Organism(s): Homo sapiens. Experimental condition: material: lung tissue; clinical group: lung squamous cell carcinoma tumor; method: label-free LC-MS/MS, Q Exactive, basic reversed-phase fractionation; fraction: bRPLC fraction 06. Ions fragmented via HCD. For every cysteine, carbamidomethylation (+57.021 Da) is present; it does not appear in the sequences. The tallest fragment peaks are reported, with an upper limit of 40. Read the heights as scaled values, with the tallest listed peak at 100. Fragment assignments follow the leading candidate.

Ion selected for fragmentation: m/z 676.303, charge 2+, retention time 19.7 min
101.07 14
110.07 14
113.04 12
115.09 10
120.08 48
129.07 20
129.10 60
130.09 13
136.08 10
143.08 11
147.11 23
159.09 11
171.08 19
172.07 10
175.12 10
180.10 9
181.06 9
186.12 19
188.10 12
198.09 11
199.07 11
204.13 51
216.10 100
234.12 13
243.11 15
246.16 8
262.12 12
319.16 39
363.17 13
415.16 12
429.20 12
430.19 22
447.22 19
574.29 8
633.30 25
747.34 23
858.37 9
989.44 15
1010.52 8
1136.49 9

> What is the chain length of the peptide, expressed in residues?
Length: 11 residues.

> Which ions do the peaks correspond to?
147.11 y1 +K | 204.13 y2 +G | 319.16 y3 +D | 447.22 y4 +Q | 633.30 y5 +W | 747.34 y6 +N | 989.44 y8 +NQ | 216.10 b2 +TN | 363.17 b3 +F | 129.10 y1-H2O | 130.09 y1-NH3 | 186.12 y2-H2O | 429.20 y4-H2O | 430.19 y4-NH3 | 858.37 y7-NH3 | 198.09 b2-H2O | 199.07 b2-NH3 | 188.10 a2 | 234.12 int NF-CO | 243.11 int NQ | 262.12 int NF | 101.07 Q immonium | 120.08 F immonium | 159.09 W immonium

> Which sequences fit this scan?
- TNFNQNWQDGK 99%